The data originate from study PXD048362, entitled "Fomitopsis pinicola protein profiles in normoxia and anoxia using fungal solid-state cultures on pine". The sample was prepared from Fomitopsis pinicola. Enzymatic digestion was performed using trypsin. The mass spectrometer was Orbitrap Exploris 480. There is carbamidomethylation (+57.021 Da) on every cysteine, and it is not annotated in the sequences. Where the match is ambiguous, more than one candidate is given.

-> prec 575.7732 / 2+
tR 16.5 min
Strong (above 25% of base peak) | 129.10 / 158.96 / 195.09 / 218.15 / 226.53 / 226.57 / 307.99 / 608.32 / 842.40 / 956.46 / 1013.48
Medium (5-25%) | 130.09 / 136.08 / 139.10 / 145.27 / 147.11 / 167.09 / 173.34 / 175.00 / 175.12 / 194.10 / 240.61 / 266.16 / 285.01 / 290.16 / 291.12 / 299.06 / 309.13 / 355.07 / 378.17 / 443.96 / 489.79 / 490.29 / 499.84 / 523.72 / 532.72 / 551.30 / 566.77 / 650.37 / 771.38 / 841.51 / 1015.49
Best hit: HGNAYGGVYGR
Chance of being right: 99%
Modified residues: none
Elemental formula: C50H71N17O15
Monoisotopic mass: 1149.5316 Da
Precursor mass error: +0.3 ppm
Matched intensity: 43%
Precursor neutral mass: 1149.532 Da
Stretches of unproven order: G7-G10
Annotated peaks: 136.08 Y immonium; 167.09 a2; 175.12 y1; 195.09 b2; 291.12 b3-H2O; 309.13 b3; 378.17 y3-NH3; 551.30 y5; 566.77 precursor-H2O^2; 608.32 y6; 771.38 y7; 956.46 y9; 1013.48 y10